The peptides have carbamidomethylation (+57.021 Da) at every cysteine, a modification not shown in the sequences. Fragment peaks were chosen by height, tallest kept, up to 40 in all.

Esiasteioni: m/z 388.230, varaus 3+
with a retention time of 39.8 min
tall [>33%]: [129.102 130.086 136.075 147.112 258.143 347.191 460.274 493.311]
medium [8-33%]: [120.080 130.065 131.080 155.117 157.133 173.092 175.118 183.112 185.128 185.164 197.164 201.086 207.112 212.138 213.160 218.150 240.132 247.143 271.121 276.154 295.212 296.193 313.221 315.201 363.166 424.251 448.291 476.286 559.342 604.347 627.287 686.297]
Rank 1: KLAYQVLAEK (0.99)
Cleavages seen: 7 of 9; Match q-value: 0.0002; Taxon: Mus musculus; Order not fixed by the main ion series: K1-A3
Annotation: 129.102 (y1-H2O) | 130.086 (y1-NH3) | 136.075 (immonium Y) | 147.112 (y1) | 157.133 (int(LA-CO)) | 173.092 (int(AE-CO)) | 185.128 (int(LA)) | 185.164 (int(VL-CO)) | 201.086 (int(AE)) | 213.160 (int(VL)) | 258.143 (y2-H2O) | 276.154 (y2) | 295.212 (b3-H2O) | 296.193 (b3-NH3) | 313.221 (b3) | 347.191 (y3) | 363.166 (int(AYQ)) | 448.291 (a4) | 460.274 (y4) | 476.286 (b4) | 559.342 (y5) | 604.347 (b5)

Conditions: The biological material was derived from Mus musculus. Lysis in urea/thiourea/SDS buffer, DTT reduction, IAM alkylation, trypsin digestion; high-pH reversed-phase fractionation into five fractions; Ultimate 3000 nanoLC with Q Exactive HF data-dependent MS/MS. Digested with trypsin. Setup: Q Exactive HF, HCD.